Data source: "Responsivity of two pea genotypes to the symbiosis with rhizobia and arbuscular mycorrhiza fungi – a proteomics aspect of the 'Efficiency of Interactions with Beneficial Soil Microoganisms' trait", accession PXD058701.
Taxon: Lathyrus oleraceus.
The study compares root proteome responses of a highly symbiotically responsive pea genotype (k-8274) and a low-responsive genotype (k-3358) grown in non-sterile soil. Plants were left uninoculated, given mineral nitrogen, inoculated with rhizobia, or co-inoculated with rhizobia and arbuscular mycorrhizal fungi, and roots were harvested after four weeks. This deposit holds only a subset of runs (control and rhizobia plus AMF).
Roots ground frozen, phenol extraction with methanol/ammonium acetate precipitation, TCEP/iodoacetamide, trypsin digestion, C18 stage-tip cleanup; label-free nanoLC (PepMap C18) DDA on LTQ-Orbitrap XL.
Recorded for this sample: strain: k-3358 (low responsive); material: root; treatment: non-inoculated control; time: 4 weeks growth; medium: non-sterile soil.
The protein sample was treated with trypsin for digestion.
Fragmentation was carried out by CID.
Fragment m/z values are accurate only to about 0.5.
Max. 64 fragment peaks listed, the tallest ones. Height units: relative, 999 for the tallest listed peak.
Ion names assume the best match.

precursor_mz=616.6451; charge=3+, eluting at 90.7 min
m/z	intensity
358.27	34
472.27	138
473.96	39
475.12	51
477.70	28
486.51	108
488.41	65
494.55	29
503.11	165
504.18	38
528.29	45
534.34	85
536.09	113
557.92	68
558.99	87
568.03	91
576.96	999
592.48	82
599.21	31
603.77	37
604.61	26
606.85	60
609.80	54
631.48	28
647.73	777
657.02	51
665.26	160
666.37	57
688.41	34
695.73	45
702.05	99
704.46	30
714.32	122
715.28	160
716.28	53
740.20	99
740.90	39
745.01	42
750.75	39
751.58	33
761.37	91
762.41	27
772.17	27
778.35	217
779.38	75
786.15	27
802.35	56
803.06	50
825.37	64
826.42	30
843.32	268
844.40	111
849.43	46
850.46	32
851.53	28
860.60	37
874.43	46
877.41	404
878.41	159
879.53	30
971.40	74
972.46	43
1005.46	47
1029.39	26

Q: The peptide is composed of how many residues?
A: It contains 15 residues.

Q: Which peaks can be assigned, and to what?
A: 528.29 = y4, 714.32 = y6, 843.32 = y7, 971.40 = y8, 486.51 = y8^2+, 592.48 = y10^2+, 803.06 = y13^2+, 665.26 = b5, 778.35 = b6, 877.41 = b7, 1005.46 = b8, 503.11 = b8^2+, 704.46 = b12^2+, 647.73 = y11-H2O^2+, 761.37 = b6-NH3, 558.99 = b9-H2O^2+, 536.09 = y9^2+ or b4, 568.03 = b9^2+ or b14^3+, 666.37 = b5 13C, 762.41 = b6-NH3 13C, 779.38 = b6 13C, 844.40 = y7 13C, 878.41 = b7 13C, 972.46 = y8 13C

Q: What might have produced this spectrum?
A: SRYEEIVKEVSSYMK - confident

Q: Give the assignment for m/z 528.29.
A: Assignment for m/z 528.29: y4, i.e. the last 4 residues (SYMK), charge 1+.